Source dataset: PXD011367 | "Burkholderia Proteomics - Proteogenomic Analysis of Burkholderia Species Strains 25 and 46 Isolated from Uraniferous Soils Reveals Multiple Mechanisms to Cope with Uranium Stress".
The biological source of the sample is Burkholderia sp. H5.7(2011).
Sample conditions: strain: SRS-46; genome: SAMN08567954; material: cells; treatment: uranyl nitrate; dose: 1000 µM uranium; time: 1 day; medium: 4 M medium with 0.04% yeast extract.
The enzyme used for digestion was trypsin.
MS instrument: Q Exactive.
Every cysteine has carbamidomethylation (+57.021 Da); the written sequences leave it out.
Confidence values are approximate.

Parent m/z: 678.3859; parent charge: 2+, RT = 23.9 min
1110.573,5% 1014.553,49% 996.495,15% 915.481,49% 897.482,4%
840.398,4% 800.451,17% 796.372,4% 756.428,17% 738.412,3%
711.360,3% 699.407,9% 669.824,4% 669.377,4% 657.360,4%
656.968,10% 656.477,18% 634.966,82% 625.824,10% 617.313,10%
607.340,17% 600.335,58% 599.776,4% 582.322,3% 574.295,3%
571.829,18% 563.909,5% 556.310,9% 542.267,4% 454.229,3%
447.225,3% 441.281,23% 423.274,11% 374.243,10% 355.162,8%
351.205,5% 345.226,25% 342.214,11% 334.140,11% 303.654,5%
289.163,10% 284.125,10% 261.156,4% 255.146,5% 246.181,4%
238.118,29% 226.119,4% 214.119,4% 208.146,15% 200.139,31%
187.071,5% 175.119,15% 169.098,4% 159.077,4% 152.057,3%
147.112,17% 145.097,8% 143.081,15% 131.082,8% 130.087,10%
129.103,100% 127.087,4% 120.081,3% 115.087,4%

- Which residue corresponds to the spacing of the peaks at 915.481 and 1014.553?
  Observed difference: 99.072. Matching residue: valine (V). Residue mass: 99.068.

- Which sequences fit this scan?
  AAAKVDTVPEGAVK
Match confidence: almost certain

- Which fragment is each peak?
  a2 at 115.087, y1-H2O at 129.103, y1-NH3 at 130.087, b2 at 143.081, y1 at 147.112, EG-CO internal at 159.077, EG internal at 187.071, AK internal at 200.139, b3 at 214.119, y2 at 246.181, PEG internal at 284.125, b4 at 342.214, PEGA internal at 355.162, y4 at 374.243, b5-H2O at 423.274, b5 at 441.281, PEGAV internal at 454.229, b6 at 556.310, y11(2+) at 571.829, y6-H2O at 582.322, y6 at 600.335, y12(2+) at 607.340, b7 at 657.360, p-H2O(2+) at 669.377, y7 at 699.407, b8-H2O at 738.412, b8 at 756.428, y8 at 800.451, y9-H2O at 897.482, y9 at 915.481, y10 at 1014.553, b12 at 1110.573

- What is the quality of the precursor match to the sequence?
  The m/z should be 678.3801 in theory, so the error is +8.6 ppm.

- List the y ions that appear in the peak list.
  y1, y2, y4, y6, y7, y8, y9, y10, y11 and y12.

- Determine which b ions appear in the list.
  b2, b3, b4, b5, b6, b7, b8 and b12.